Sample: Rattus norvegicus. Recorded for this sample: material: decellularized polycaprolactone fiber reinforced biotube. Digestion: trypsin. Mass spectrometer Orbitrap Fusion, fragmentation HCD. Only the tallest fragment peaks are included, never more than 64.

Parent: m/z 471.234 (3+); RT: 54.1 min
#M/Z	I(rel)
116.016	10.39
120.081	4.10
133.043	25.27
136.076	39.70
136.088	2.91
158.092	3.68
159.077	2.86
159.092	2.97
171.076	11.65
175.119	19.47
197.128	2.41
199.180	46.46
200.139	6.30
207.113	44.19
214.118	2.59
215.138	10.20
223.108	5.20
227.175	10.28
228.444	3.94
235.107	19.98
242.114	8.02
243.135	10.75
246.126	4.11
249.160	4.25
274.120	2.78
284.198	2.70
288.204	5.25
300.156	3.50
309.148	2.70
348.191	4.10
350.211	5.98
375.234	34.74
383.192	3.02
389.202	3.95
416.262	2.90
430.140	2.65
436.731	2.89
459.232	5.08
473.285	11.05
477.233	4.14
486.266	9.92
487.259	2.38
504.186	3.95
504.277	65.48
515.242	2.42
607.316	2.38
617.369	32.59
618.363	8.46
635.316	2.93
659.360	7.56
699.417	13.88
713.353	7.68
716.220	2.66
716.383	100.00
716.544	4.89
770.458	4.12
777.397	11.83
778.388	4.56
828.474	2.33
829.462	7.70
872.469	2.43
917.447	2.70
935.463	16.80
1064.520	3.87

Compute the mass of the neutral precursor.
By the relation M = (m/z − 1.00728) × 3, M is 1410.680 Da.

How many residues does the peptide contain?
The peptide is 12 residues long.

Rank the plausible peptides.
AYLEGTC[+57.0215]LESLR 99%

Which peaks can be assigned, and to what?
175.119 = y1 +R; 288.204 = y2 +L; 375.234 = y3 +S; 504.277 = y4 +E; 617.369 = y5 +L; 777.397 = y6 +C[+57.0215]; 389.202 = y6++; 935.463 = y8 +GT; 1064.520 = y9 +E; 235.107 = b2 +AY; 348.191 = b3 +L; 477.233 = b4 +E; 158.092 = y1-NH3; 486.266 = y4-H2O; 487.259 = y4-NH3; 917.447 = y8-H2O; 459.232 = b4-H2O; 207.113 = a2; 159.077 = internal GT; 215.138 = internal LE-CO; 243.135 = internal LE; 246.126 = internal C[+57.0215]L-CO; 274.120 = internal C[+57.0215]L; 300.156 = internal LEG; 133.043 = imm. C(cam); 136.076 = imm. Y

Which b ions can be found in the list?
b2, b3 and b4.